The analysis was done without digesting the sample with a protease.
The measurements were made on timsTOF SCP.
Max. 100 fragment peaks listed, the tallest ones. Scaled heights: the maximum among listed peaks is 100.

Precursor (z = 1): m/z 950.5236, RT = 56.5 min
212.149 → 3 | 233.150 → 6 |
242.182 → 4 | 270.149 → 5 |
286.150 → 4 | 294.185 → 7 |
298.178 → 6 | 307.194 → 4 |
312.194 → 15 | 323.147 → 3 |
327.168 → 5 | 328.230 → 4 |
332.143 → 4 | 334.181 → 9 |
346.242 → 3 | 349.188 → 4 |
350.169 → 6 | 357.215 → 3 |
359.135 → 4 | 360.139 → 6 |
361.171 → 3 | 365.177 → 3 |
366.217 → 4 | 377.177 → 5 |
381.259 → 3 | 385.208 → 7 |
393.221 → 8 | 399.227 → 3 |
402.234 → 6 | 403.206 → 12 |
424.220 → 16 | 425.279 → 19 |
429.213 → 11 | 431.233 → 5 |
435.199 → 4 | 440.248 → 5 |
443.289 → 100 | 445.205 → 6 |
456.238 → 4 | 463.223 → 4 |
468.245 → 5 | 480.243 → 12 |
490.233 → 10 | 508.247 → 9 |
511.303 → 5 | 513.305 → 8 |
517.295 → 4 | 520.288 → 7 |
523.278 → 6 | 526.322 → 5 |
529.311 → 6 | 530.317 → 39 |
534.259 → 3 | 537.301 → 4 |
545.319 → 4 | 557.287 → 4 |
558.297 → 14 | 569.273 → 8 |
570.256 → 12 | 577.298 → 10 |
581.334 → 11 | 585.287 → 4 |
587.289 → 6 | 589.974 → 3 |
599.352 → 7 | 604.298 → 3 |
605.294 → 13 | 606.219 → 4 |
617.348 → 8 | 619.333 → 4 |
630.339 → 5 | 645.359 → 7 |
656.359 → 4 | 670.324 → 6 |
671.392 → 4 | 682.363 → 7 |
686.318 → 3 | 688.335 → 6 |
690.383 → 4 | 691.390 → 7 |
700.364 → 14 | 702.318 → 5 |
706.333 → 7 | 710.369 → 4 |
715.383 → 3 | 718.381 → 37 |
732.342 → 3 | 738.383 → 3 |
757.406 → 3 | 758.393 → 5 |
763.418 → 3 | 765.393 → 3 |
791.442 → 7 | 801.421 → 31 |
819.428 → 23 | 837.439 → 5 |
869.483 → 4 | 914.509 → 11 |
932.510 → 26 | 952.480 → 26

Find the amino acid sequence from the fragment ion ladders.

Precursor m/z = 950.5236, charge = 1+, neutral mass = 949.516 Da.

y-ion ladder, read starting at the C-terminus, from H2O plus a proton (19.018):
y2 233.150: +214.132 = a gap, perhaps L/I + T
y3 346.242: +113.092 = L/I
y4 443.289: +97.047 = P
y5 530.317: +87.028 = S
y6 617.348: +87.031 = S
y8 837.439: +220.091 = a gap, perhaps G + Y
The gap from the last y ion to the whole peptide (MH+) is 113.08, which corresponds to L/I

For the b series, read from the N-terminus and start from a proton (1.007):
b ion 334.181: +333.174 = residues left unassigned
b ion 508.247: +174.066 = a gap, perhaps A + C, or S + S
b ion 605.294: +97.047 = P
b ion 718.381: +113.087 = L/I
b ion 819.428: +101.047 = T
How far from the last b ion to MH+ minus water? 113.09 = L/I

Combined: L[220.091 Da]SSPLTL. These steps give only the mass of each gap. Mass does not tell L from I, so L stands for either.

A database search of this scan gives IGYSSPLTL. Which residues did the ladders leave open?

220.091 = GY (calculated 220.085)
The whole peptide comes to 949.512 Da, against 949.516 measured.

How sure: 99%
Ion assignments:
233.150 → y2 +TL
346.242 → y3 +L
443.289 → y4 +P
530.317 → y5 +S
617.348 → y6 +S
837.439 → y8 +GY
334.181 → b3 +IGY
508.247 → b5 +SS
605.294 → b6 +P
718.381 → b7 +L
819.428 → b8 +T
328.230 → y3-H2O
425.279 → y4-H2O
599.352 → y6-H2O
403.206 → b4-H2O
490.233 → b5-H2O
587.289 → b6-H2O
700.364 → b7-H2O
801.421 → b8-H2O
480.243 → a5
577.298 → a6
690.383 → a7
791.442 → a8
932.510 → parent-H2O
294.185 → internal PLT-H2O
298.178 → internal SPL
312.194 → internal PLT
385.208 → internal SSPL
399.227 → internal SPLT